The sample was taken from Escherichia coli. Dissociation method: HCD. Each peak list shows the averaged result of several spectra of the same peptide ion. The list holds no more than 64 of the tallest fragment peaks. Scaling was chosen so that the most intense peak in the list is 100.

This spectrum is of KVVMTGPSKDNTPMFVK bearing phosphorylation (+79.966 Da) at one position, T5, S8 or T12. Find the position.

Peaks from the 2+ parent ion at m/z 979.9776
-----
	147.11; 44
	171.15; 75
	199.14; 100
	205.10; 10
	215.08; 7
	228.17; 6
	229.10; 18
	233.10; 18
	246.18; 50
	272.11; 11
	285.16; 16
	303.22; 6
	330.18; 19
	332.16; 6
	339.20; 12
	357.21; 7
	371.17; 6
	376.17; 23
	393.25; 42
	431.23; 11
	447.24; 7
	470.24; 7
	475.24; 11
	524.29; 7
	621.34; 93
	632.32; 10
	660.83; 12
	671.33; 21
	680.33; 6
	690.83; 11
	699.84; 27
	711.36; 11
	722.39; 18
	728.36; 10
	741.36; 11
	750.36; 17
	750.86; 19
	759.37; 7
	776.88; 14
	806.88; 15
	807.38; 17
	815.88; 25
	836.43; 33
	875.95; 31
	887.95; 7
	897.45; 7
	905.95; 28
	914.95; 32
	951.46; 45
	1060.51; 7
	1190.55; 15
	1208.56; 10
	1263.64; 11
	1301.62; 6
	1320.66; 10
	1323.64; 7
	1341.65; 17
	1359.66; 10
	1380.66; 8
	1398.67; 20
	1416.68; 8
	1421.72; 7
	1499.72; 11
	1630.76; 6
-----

T5 fits y_12++ at 660.83, y_11 at 1263.64 and y_12 at 1320.66; the alternative, S8, fails to. Checked against y_6 at 722.39, y_7 at 836.43 and y_8 at 951.46: T5 fits, no fit for T12. KVVMT[+79.9663]GPSKDNTPMFVK, modified at T5.

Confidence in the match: 0.99
Fragment matches: 147.11 (y_1) | 228.17 (b_2) | 246.18 (y_2) | 330.18 (int(VVM)) | 376.17 (int(PMF)) | 393.25 (y_3) | 475.24 (int(PMFV)) | 524.29 (y_4) | 621.34 (y_5) | 632.32 (y_11++) | 660.83 (y_12++) | 722.39 (y_6) | 836.43 (y_7) | 951.46 (y_8) | 1263.64 (y_11) | 1320.66 (y_12)